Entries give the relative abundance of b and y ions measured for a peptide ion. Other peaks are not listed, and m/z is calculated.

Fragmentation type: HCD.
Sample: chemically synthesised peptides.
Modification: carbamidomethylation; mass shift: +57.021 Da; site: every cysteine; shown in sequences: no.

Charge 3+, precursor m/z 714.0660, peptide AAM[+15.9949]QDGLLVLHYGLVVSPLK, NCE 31
143.081 7 b2
147.113 21 y1
260.197 6 y2
290.117 6 b3
357.250 27 y3
418.175 11 b4
444.282 25 y4
533.202 7 b5
543.350 7 y5
556.827 31 y10++
583.305 11 b11++
613.369 21 y11++
642.419 11 y6
662.903 20 y12++
664.837 6 b12++
719.445 37 y13++
775.987 11 y14++
799.424 6 b15++
804.498 52 y15++
812.524 39 y8
816.392 6 b8
862.011 100 y16++
975.587 38 y9
997.543 10 b19++
1028.544 6 b10
1112.646 24 y10
1225.730 17 y11
1324.799 6 y12
1437.883 5 y13

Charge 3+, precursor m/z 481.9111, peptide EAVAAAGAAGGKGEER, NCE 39
175.119 25 y1
201.087 41 b2
300.155 7 b3
304.162 38 y2
309.664 3 y5++
338.175 6 y6++
366.685 25 y7++
371.193 2 b4
402.204 43 y8++
433.204 3 y3
437.723 23 y9++
466.233 52 y10++
490.226 39 y4
501.752 51 y11++
537.270 26 y12++
570.288 1 b7
572.789 16 y13++
618.321 13 y5
622.323 1 y14++
675.342 27 y6
732.363 100 y7
803.401 74 y8
874.438 19 y9
931.459 42 y10
1002.496 18 y11
1073.533 5 y12
1144.571 1 y13

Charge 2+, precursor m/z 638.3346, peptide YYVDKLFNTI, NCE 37
132.102 45 y1
233.150 53 y2
327.134 100 b2
347.193 4 y3
541.229 14 b4
669.324 6 b5
735.440 13 y6
782.408 25 b6
850.467 24 y7
929.477 7 b7
949.535 29 y8
1112.599 6 y9

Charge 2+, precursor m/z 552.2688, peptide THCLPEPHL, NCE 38
132.102 7 y1
239.114 93 b2
269.161 47 y2
366.214 100 y3
399.145 47 b3
512.229 25 b4
592.309 37 y5
705.393 11 y6
738.324 17 b6
865.424 15 y7

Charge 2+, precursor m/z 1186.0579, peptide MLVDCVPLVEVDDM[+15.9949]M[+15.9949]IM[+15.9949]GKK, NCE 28
245.132 21 b2
344.200 16 b3
459.227 22 b4
619.258 93 b5
718.326 88 b6
827.398 81 y14++
886.419 14 y7
928.463 12 b8
956.948 41 y16++
1014.461 83 y17++
1027.531 22 b9
1063.996 15 y18++
1215.542 15 y10
1344.584 60 y11
1653.790 100 y14

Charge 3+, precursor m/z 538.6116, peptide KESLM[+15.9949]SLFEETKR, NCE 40
175.119 54 y1
202.634 3 y3++
258.145 15 b2
303.152 17 b5++
303.214 11 y2
331.677 2 y5++
345.177 6 b3
346.668 5 b6++
404.262 33 y3
405.211 10 y6++
458.261 35 b4
461.753 1 y7++
505.269 2 y8++
533.304 56 y4
578.787 2 y9++
605.296 12 b5
656.310 2 b11++
662.347 82 y5
692.328 27 b6
805.412 10 b7
809.415 100 y6
922.499 12 y7
1009.531 18 y8
1156.567 1 y9

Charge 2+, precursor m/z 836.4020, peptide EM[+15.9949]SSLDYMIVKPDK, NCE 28
147.113 11 y1
262.140 5 y2
277.085 40 b2
359.193 100 y3
364.117 7 b3
451.149 4 b4
487.287 65 y4
586.356 33 y5
611.331 6 y10++
654.847 4 y11++
698.363 9 y12++
699.440 22 y6
771.881 17 y13++
830.480 22 y7
842.324 4 b7
973.364 11 b8
993.544 36 y8
1086.448 9 b9
1108.571 50 y9
1185.517 6 b10
1221.655 22 y10
1308.687 17 y11
1395.719 47 y12

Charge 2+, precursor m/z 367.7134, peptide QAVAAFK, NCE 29
147.113 94 y1
200.103 8 b2
268.166 8 y5++
294.181 95 y2
299.171 5 b3
365.218 61 y3
436.255 100 y4
535.324 37 y5
588.314 5 b6
606.361 10 y6

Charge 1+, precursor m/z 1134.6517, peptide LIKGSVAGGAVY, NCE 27
227.175 3 b2
281.150 2 y2
355.270 2 b3
412.292 5 b4
499.324 8 b5
537.267 3 y6
598.392 36 b6
636.335 4 y7
669.429 39 b7
723.367 3 y8
726.451 16 b8
780.389 8 y9
783.472 15 b9
854.509 61 b10
908.484 42 y10
953.578 100 b11
1021.568 3 y11

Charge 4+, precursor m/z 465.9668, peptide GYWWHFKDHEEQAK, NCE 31
147.113 30 y1
218.150 9 y2
221.092 10 b2
286.131 2 y7+++
346.208 4 y3
371.180 17 y6++
423.539 22 y10+++
428.693 7 y7++
475.251 14 y4
485.565 23 y11+++
492.741 9 y8++
547.592 26 y12+++
566.275 38 y9++
604.294 21 y5
634.805 100 y10++
727.844 29 y11++
741.353 13 y6
856.380 14 y7
984.474 12 y8
1131.543 11 y9

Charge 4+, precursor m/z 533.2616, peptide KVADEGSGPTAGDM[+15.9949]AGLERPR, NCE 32
175.119 3 y1
228.171 4 b2
272.172 9 y2
299.208 3 b3
344.169 2 b7++
364.214 3 y6++
372.680 2 b8++
399.733 8 y7++
414.235 14 b4
428.273 4 y3
462.898 29 y13+++
473.250 35 y8++
530.764 17 y9++
543.277 10 b5
559.275 100 y10++
594.793 82 y11++
600.299 17 b6
645.317 67 y12++
687.331 11 b7
693.843 24 y13++
722.354 4 y14++
744.352 46 b8